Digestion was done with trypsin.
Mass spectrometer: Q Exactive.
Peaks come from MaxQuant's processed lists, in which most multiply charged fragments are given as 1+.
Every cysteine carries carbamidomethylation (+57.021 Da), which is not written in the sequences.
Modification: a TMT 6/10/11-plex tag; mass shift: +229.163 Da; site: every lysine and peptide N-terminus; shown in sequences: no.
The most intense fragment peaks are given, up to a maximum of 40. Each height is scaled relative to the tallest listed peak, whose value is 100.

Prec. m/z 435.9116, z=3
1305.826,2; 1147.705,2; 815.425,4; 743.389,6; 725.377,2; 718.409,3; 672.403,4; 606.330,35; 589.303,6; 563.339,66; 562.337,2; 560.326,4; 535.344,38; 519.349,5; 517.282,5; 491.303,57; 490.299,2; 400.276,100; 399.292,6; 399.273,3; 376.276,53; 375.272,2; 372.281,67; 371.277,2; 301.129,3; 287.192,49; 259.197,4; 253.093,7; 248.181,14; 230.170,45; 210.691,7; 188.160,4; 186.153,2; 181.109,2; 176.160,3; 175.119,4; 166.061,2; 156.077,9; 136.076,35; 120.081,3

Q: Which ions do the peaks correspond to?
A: 376.276 is y1, 491.303 is y2, 606.330 is y3, 743.389 is y4, 287.192 is b1, 400.276 is b2, 563.339 is b3, 815.425 is b5, 589.303 is y3-17, 725.377 is y4-18, 259.197 is a1, 372.281 is a2, 535.344 is a3, 253.093 is int HN(+0.98), 301.129 is int YH, 136.076 is imm. Y, 230.170 is tag ion

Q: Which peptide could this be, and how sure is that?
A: GIYHN(+0.98)DK, 0.99

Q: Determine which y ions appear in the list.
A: y1, y2, y3 and y4.

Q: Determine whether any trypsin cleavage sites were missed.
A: No missed cleavages.

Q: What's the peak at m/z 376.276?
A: Peak at m/z 376.276, assigned y1: the last residue (K), charge 1+.